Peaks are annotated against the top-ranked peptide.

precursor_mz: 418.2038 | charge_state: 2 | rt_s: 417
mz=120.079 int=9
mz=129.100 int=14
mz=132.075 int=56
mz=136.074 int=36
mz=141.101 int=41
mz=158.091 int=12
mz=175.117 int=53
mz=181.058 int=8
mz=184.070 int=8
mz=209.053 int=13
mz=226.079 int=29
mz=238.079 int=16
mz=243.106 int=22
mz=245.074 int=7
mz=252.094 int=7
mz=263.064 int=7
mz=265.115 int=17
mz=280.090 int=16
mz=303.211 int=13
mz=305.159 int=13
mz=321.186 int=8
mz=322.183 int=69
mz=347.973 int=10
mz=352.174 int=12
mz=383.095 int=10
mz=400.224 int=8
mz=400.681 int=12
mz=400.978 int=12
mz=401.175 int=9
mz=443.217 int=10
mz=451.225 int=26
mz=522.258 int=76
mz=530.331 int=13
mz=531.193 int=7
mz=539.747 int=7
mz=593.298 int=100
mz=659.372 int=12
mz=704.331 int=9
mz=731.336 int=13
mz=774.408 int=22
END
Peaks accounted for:
F immonium	120.08
y1-NH3	158.09
y1	175.12
b2-NH3	226.08
b2	243.11
y2-NH3	305.16
y2	322.18
y6-H2O^2	352.17
y3	451.23
y4	522.26
y5	593.30
y6-NH3	704.33
Peptide: NQAAEFR
Conf.: fairly high
Mods: none
Molecular formula: C35H54N12O12
Intensity explained: 51%
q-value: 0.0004
Precursor neutral mass: 834.393 Da
Stretches of unproven order: N1-Q2

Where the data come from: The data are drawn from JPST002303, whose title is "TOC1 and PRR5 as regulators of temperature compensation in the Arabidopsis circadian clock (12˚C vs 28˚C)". Organism: Arabidopsis thaliana. Proteolysis was carried out with trypsin. Acquisition details: instrument Orbitrap Exploris 480, fragmentation HCD.